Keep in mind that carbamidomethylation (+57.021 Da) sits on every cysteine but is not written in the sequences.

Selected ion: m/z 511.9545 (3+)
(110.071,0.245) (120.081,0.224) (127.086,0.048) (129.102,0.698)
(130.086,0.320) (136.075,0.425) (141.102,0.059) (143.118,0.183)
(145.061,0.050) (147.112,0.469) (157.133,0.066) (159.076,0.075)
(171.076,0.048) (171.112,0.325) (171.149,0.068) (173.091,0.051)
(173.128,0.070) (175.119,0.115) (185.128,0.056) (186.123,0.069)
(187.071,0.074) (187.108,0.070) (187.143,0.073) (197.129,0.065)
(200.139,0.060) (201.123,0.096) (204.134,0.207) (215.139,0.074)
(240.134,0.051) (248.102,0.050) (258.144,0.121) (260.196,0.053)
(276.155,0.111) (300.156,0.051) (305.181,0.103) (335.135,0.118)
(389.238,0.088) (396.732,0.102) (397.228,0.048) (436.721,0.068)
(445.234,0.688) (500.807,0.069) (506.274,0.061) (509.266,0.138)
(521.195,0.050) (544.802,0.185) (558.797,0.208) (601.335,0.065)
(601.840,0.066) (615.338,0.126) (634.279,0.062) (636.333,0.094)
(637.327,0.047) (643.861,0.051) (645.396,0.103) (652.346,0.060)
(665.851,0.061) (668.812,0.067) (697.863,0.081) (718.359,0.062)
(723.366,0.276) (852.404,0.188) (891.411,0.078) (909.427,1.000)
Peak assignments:
147.112,y1 +K
204.134,y2 +G
305.181,y3 +T
645.396,y7
445.234,b7(2+)
509.266,b9(2+) +AG
558.797,b10(2+) +V
615.338,b11(2+) +L
129.102,y1-H2O
130.086,y1-NH3
186.123,y2-H2O
187.108,y2-NH3
201.123,y4-NH3(2+)
127.086,b2-NH3(2+)
436.721,b7-NH3(2+)
506.274,p-NH3(3+)
136.075,Imm-Y
Candidates, best first: {"RLRNAYDAGVLTGK": "90%"}
Mods: none | Formula: C66H112N22O20 | Calculated monoisotopic mass: 1532.8423 Da | Error: -0.4 ppm | Intensity explained: 42% | Backbone bonds with an ion: 6 of 13 | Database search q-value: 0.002 | Order not fixed by the main ion series: R1-D7, A8-G9

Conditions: Palaeoproteomic analysis of dental calculus from premodern commoners buried in an urban cemetery, used to identify dietary proteins and assess the accessibility of food items. Calculus from each individual was extracted separately, and EDTA and pellet fractions were analysed by LC-MS/MS alongside bone collagen stable isotope analysis. Sample conditions: organism: Homo sapiens; material: dental calculus (archaeological). The protein sample was treated with trypsin for digestion. These are HCD spectra acquired on Q Exactive Plus.